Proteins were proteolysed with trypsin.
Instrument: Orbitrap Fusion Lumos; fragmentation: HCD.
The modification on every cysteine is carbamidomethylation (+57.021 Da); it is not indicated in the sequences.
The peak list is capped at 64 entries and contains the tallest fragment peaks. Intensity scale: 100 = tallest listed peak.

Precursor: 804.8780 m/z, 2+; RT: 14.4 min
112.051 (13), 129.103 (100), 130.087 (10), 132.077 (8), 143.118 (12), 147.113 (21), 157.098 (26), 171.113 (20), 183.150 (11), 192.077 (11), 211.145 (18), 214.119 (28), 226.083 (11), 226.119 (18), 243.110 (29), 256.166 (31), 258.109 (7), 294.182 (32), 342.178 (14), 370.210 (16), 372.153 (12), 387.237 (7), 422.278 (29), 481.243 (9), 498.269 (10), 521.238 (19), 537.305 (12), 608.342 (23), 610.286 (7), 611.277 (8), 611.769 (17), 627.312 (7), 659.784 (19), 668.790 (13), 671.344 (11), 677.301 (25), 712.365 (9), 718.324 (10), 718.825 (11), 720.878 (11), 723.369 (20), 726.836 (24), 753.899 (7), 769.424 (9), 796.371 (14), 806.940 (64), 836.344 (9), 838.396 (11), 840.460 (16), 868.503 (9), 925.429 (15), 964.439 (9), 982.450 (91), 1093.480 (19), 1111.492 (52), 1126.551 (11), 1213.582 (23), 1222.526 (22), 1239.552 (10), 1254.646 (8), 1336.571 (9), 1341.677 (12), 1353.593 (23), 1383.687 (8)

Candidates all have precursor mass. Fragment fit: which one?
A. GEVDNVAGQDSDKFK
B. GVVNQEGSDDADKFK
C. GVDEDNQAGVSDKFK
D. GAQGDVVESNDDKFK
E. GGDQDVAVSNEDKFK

The answer is B, GVVNQEGSDDADKFK. Match counts for b and y ions: 4 for A, 19 for B, 6 for C, 6 for D and 4 for E.

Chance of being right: 0.99
Ions assigned: 147.11 [y1], 294.18 [y2], 422.28 [y3], 537.31 [y4], 608.34 [y5], 723.37 [y6], 838.40 [y7], 925.43 [y8], 982.45 [y9], 1111.49 [y10], 1239.55 [y11], 1353.59 [y12], 677.30 [y12^2+], 726.84 [y13^2+], 157.10 [b2], 256.17 [b3], 370.21 [b4], 498.27 [b5], 627.31 [b6], 130.09 [y1-17], 964.44 [y9-18], 1093.48 [y10-18], 1222.53 [y11-17], 611.28 [y11-18^2+], 611.77 [y11-17^2+], 1336.57 [y12-17], 668.79 [y12-17^2+], 718.32 [y13-17^2+], 481.24 [b5-17], 610.29 [b6-17], 129.10 [a2], 796.37 [p-17^2+], 214.12 [internal VN], 243.11 [internal NQ], 258.11 [internal QE], 342.18 [internal VNQ], 372.15 [internal NQE], 718.83 [y13-17^2+ M+1]